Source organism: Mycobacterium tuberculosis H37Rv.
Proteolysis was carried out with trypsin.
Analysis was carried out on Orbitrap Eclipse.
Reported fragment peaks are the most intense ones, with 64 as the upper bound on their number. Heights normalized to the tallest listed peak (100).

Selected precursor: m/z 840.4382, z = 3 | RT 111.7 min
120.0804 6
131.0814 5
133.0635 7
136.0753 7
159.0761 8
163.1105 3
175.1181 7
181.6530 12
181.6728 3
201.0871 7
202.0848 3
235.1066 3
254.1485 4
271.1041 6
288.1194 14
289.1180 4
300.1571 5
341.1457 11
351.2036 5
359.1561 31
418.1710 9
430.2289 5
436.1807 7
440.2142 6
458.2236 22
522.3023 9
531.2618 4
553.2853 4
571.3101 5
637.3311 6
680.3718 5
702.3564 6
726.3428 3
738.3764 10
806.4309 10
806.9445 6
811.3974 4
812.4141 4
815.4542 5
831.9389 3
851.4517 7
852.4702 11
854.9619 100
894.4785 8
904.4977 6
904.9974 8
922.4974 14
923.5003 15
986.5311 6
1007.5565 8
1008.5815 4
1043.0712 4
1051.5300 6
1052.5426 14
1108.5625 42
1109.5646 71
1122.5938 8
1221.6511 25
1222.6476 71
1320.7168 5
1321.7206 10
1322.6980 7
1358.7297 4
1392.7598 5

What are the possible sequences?
SGGSFIYVPPGVHVDIPLQAYFR [99%]

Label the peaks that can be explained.
120.08 [Imm-F], 136.08 [Imm-Y], 175.12 [y1], 202.08 [b3], 254.15 [int. PGV], 271.10 [b4-H2O], 289.12 [b4], 351.20 [int. VPPG], 418.17 [b5-H2O], 436.18 [b5], 531.26 [b6-H2O], 553.29 [y9-NH3^2], 806.43 [y14^2], 811.40 [b8], 854.96 [y15^2], 894.48 [y7], 904.50 [y16^2], 905.00 [y16^2 iso1], 1007.56 [y8], 1122.59 [y9], 1221.65 [y10], 1358.73 [y11]